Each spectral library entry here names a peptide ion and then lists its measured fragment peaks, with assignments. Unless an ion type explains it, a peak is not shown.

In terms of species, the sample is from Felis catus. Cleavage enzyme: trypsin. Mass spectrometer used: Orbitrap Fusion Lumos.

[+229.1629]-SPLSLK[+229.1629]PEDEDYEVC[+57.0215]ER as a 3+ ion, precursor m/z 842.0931
175.118 ; intensité 33 = y1
230.169 ; intensité 100 = intact tag
289.206 ; intensité 20 = a1
290.080 ; intensité 11 = int(C[+57.0215]E)
298.175 ; intensité 7 = int(PLS)
317.201 ; intensité 54 = b1
447.165 ; intensité 9 = y3-17
527.335 ; intensité 9 = b3
542.859 ; intensité 57 = b6(2+)
563.258 ; intensité 16 = y4
614.368 ; intensité 15 = b4
655.901 ; intensité 9 = b8(2+)
656.406 ; intensité 13 = b8(2+) isotope
713.418 ; intensité 36 = b9(2+)
727.447 ; intensité 7 = b5
768.516 ; intensité 17 = int(PLSLK[+229.1629])
835.452 ; intensité 52 = b11(2+)
836.087 ; intensité 16 = precursor-18(3+)
855.362 ; intensité 55 = y6
899.408 ; intensité 12 = y12(2+)
916.983 ; intensité 8 = b12(2+)
970.384 ; intensité 16 = y7
981.501 ; intensité 39 = b13(2+)
999.464 ; intensité 17 = y14(2+)
1099.430 ; intensité 36 = y8
1104.534 ; intensité 42 = y16(2+)
1175.568 ; intensité 15 = b16(2+)
1214.454 ; intensité 15 = y9
1440.550 ; intensité 67 = y11
Reliability: firm, 99%

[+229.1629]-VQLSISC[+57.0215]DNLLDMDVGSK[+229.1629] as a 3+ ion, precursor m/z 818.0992
101.070 ; intensité 13 = imm. Q
133.043 ; intensité 12 = imm. C(cam)
230.169 ; intensité 100 = intact tag
363.096 ; intensité 11 = int(SC[+57.0215]D)
376.275 ; intensité 96 = y1
457.294 ; intensité 17 = b2
463.306 ; intensité 17 = y2
520.328 ; intensité 85 = y3
570.379 ; intensité 20 = b3
619.396 ; intensité 31 = y4
639.400 ; intensité 15 = b4-18
657.413 ; intensité 41 = b4
734.425 ; intensité 27 = y5
752.487 ; intensité 16 = b5-18
770.496 ; intensité 56 = b5
839.509 ; intensité 14 = b6-18
857.527 ; intensité 41 = b6
865.467 ; intensité 19 = y6
980.485 ; intensité 25 = y7
1093.571 ; intensité 24 = y8
1132.586 ; intensité 19 = b8
1246.623 ; intensité 28 = b9
1359.712 ; intensité 19 = b10
Reliability: firm, 99%